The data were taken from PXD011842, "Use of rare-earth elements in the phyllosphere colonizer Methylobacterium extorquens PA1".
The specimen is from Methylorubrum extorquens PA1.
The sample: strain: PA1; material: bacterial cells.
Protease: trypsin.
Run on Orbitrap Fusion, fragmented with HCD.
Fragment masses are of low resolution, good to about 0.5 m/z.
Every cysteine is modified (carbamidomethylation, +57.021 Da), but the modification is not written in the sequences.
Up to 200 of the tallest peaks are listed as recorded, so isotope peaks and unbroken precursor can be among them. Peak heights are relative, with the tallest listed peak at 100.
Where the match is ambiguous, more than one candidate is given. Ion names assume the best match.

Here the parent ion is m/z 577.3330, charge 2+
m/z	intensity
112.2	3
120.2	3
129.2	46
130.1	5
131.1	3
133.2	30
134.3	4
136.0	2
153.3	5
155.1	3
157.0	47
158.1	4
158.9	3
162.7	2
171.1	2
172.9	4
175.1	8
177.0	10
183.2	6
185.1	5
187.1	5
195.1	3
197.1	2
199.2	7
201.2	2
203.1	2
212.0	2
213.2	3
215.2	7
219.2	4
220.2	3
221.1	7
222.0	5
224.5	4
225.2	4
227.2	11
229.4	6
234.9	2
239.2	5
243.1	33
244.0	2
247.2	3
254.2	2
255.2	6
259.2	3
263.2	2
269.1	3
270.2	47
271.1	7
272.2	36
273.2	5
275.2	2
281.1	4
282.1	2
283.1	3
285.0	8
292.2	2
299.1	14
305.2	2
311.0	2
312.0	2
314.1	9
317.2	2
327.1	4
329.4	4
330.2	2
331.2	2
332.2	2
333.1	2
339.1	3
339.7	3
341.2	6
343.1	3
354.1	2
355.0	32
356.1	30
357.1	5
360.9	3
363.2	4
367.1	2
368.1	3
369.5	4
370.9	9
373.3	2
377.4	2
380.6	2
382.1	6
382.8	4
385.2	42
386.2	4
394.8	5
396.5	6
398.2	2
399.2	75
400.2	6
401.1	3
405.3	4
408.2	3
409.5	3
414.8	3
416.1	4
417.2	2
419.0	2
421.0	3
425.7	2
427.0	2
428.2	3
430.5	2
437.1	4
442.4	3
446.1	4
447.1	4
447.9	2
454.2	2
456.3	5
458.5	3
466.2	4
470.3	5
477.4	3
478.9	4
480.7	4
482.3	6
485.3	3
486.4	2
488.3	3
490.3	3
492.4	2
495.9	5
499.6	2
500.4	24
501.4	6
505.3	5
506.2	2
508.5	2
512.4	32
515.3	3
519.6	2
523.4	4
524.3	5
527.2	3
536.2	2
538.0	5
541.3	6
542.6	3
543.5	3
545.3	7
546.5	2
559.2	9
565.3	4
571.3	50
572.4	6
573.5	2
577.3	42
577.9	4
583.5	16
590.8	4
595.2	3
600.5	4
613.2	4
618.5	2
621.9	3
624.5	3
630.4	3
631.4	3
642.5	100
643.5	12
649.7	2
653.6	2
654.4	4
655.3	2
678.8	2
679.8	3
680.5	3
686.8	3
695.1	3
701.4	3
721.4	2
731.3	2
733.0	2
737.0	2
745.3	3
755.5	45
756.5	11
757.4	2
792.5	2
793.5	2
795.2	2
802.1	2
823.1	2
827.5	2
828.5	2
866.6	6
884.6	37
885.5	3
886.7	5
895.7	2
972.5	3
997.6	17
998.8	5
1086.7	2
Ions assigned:
mz,ion
175.1,y1 +R
272.2,y2 +P
385.2,y3 +I
500.4,y4 +D
571.3,y5 +A
642.5,y6 +A
755.5,y7 +L
884.6,y8 +E
997.6,y9 +L
157.0,b1 +[Carbamyl]-I
270.2,b2 +L
399.2,b3 +E
512.4,b4 +L
583.5,b5 +A
654.4,b6 +A
129.2,a1
386.2,y3 M+1
400.2,b3 M+1
501.4,y4 M+1
572.4,y5 M+1
643.5,y6 M+1
756.5,y7 M+1
885.5,y8 M+1
998.8,y9 M+1
Sequence: [Carbamyl]-ILELAADIPR - high
Molecular formula: C51H88N14O16; Backbone bonds with an ion: 9 of 9; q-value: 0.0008; Measured neutral mass: 1152.651 Da